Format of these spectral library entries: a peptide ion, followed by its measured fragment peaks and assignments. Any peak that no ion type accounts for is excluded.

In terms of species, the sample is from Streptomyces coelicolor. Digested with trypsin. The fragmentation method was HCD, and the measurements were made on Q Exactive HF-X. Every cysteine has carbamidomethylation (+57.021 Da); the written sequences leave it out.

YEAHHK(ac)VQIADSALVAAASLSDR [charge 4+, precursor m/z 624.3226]
1. 110.071; 9 [H immonium]
2. 115.087; 14 [int. AA-28]
3. 126.091; 27 [K(ac)-17 immonium]
4. 136.076; 21 [Y immonium]
5. 143.081; 17 [int. AA]
6. 143.118; 8 [K(ac) immonium]
7. 158.092; 5 [y1-17]
8. 159.076; 7 [int. SA]
9. 171.113; 9 [int. VA]
10. 173.128; 6 [int. SL-28]
11. 175.119; 42 [y1]
12. 187.071; 4 [int. AD]
13. 201.123; 5 [int. SL]
14. 230.113; 5 [int. AAS]
15. 242.149; 6 [int. QI]
16. 290.145; 5 [y2]
17. 360.151; 8 [y3-17]
18. 377.177; 30 [y3]
19. 490.261; 29 [y4]
20. 518.254; 32 [b8^2]
21. 574.796; 31 [b9^2]
22. 577.294; 74 [y5]
23. 610.314; 25 [b10^2]
24. 630.321; 6 [y6-18]
25. 648.331; 73 [y6]
26. 667.827; 40 [b11^2]
27. 701.358; 6 [y7-18]
28. 702.339; 60 [y7-17]
29. 711.344; 41 [b12^2]
30. 719.368; 62 [y7]
31. 737.857; 100 [b13-18^2]
32. 746.862; 68 [b13^2]
33. 772.396; 6 [y8-18]
34. 790.404; 60 [y8]
35. 794.898; 5 [b14-17^2]
36. 803.402; 55 [b14^2]
37. 808.369; 5 [b6]
38. 852.941; 10 [b15^2]
39. 888.457; 5 [b16^2]
40. 889.472; 12 [y9]
41. 907.442; 12 [b7]
42. 1035.503; 8 [b8]
43. 1148.583; 5 [b9]
Confidence: 99%

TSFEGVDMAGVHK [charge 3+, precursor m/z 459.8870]
1. 102.055; 9 [E immonium]
2. 104.053; 27 [M immonium]
3. 110.071; 40 [H immonium]
4. 120.081; 100 [F immonium]
5. 129.102; 40 [y1-18]
6. 130.086; 12 [y1-17]
7. 147.113; 18 [y1]
8. 157.097; 5 [int. GV]
9. 161.092; 54 [a2]
10. 171.076; 8 [b2-18]
11. 187.071; 5 [int. EG]
12. 189.087; 27 [b2]
13. 207.112; 42 [int. SF-28]
14. 235.107; 15 [int. SF]
15. 249.123; 37 [int. FE-28]
16. 256.152; 4 [y5^2]
17. 266.160; 20 [y2-18]
18. 272.124; 6 [int. GVD]
19. 277.118; 22 [int. FE]
20. 284.171; 41 [y2]
21. 294.155; 7 [int. GVH]
22. 318.145; 8 [b3-18]
23. 334.138; 18 [int. FEG]
24. 365.192; 8 [int. AGVH]
25. 401.169; 4 [int. EGVD]
26. 440.262; 28 [y4]
27. 457.228; 5 [y9^2]
28. 504.211; 4 [b5-18]
29. 511.299; 37 [y5]
30. 512.748; 6 [y10-18^2]
31. 642.339; 20 [y6]
32. 739.358; 6 [y7-18]
33. 757.365; 36 [y7]
34. 856.432; 4 [y8]
35. 913.455; 28 [y9]
36. 1042.502; 6 [y10]
Confidence: 99%

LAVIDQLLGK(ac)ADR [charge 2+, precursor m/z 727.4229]
1. 101.071; 4 [Q immonium]
2. 126.091; 15 [K(ac)-17 immonium]
3. 143.118; 4 [K(ac) immonium]
4. 157.133; 23 [a2]
5. 171.112; 7 [int. AV]
6. 175.119; 33 [y1]
7. 185.128; 100 [b2]
8. 185.164; 19 [int. VI-28]
9. 213.159; 8 [int. VI]
10. 228.134; 4 [int. GK(ac)]
11. 229.118; 5 [int. ID]
12. 242.150; 3 [int. QL]
13. 244.092; 9 [int. DQ]
14. 284.196; 66 [b3]
15. 290.145; 8 [y2]
16. 328.186; 8 [int. VID]
17. 357.176; 19 [int. IDQ]
18. 361.182; 16 [y3]
19. 369.284; 6 [a4]
20. 397.280; 6 [b4]
21. 399.224; 5 [int. AVID]
22. 462.769; 4 [y8-18^2]
23. 470.260; 8 [int. IDQL]
24. 512.308; 3 [b5]
25. 531.288; 12 [y4]
26. 588.309; 82 [y5]
27. 640.365; 9 [b6]
28. 701.393; 72 [y6]
29. 753.455; 5 [b7]
30. 814.477; 42 [y7]
31. 924.525; 3 [y8-18]
32. 925.509; 14 [y8-17]
33. 942.535; 39 [y8]
34. 1040.532; 6 [y9-17]
35. 1057.562; 92 [y9]
36. 1170.645; 52 [y10]
37. 1269.712; 12 [y11]
Confidence: 99%

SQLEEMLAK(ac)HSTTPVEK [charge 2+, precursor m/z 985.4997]
1. 126.091; 6 [K(ac)-17 immonium]
2. 129.102; 10 [y1-18]
3. 130.086; 9 [y1-17]
4. 147.113; 16 [y1]
5. 169.133; 9 [int. PV-28]
6. 197.128; 11 [int. PV]
7. 199.071; 7 [b2-17]
8. 216.097; 100 [b2]
9. 243.133; 12 [int. LE]
10. 258.144; 27 [y2-18]
11. 259.091; 6 [int. EE]
12. 276.155; 30 [y2]
13. 326.171; 16 [int. PVE]
14. 329.181; 31 [b3]
15. 372.174; 16 [int. LEE]
16. 375.222; 5 [y3]
17. 390.132; 5 [int. EEM]
18. 427.197; 5 [int. HSTT]
19. 440.213; 6 [b4-18]
20. 441.198; 5 [b4-17]
21. 454.266; 4 [y4-18]
22. 458.225; 14 [b4]
23. 472.276; 88 [y4]
24. 503.215; 6 [int. LEEM]
25. 569.256; 8 [b5-18]
26. 573.324; 14 [y5]
27. 587.268; 17 [b5]
28. 674.372; 9 [y6]
29. 700.291; 6 [b6-18]
30. 701.281; 4 [b6-17]
31. 718.306; 12 [b6]
32. 756.889; 4 [y13^2]
33. 757.392; 5 [y13^2+i]
34. 761.403; 28 [y7]
35. 813.386; 4 [b7-18]
36. 821.409; 5 [y14^2]
37. 831.390; 8 [b7]
38. 877.951; 9 [y15^2]
39. 878.453; 11 [y15^2+i]
40. 880.448; 4 [y8-18]
41. 898.462; 40 [y8]
42. 902.427; 7 [b8]
43. 976.498; 4 [precursor-18^2]
44. 976.992; 6 [precursor-17^2]
45. 1068.567; 23 [y9]
46. 1072.532; 5 [b9]
47. 1139.604; 32 [y10]
48. 1209.595; 7 [b10]
49. 1252.689; 18 [y11]
50. 1383.729; 11 [y12]
51. 1480.715; 7 [b13-18]
52. 1498.718; 6 [b13]
53. 1512.777; 7 [y13]
54. 1641.817; 5 [y14]
Confidence: 99%